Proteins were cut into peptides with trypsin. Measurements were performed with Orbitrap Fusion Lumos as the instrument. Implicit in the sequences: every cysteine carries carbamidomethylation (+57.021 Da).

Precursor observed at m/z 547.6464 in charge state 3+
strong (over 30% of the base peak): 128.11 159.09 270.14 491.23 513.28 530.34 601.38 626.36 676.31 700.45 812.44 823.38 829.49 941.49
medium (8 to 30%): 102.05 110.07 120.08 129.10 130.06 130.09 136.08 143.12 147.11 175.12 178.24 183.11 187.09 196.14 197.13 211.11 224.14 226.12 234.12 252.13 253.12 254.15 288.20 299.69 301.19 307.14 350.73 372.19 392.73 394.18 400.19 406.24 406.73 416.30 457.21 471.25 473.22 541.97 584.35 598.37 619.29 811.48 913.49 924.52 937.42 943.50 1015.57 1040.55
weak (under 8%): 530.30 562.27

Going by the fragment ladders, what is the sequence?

Precursor at m/z 547.6464 and 3+, hence neutral mass 1639.917 Da.

Take water plus a proton (19.018) as the start and read the y series from the C-terminus:
y1 175.12: +156.10 = R
y2 288.20: +113.08 = L/I
y3 416.30: +128.10 = K
y4 530.34: +114.04 = N
y5 601.38: +71.04 = A
y6 700.45: +99.07 = V
y7 829.49: +129.04 = E
y8 1015.57: +186.08 = W
Beyond the last y ion, up to the whole peptide (MH+): 625.35 = a gap, left open

b series | from N-terminus | start H+ (1.007):
b? 513.28: +512.27 = a gap, left open
b? 626.36: +113.08 = L/I
b? 812.44: +186.08 = W
b? 941.49: +129.05 = E
b? 1040.55: +99.06 = V

Together the steps give (512.27 Da)LWEVANKLR, with each open stretch written as its mass. Leu and Ile weigh the same, so both are written L.

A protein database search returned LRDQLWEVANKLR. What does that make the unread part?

Gap 512.27 -> LRDQ (512.271)
The peptide's calculated mass is 1639.916 Da.

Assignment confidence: almost certain, 99%
Assigned peaks: y5 601.38, b5 626.36, y6 700.45, immonium W 159.09, y7 829.49, b7 941.49, b6 812.44, y4 530.34, b4 513.28, a5 598.37, y6 2+ 350.73, y1 175.12, y8 1015.57, y2 288.20, immonium E 102.05, y7-H2O 2+ 406.24, y3 416.30, b6 2+ 406.73, y5 2+ 301.19, precursor-NH3 3+ 541.97, y5-NH3 584.35, b8 1040.55, b7 2+ 471.25, a7 913.49, y7-H2O 811.48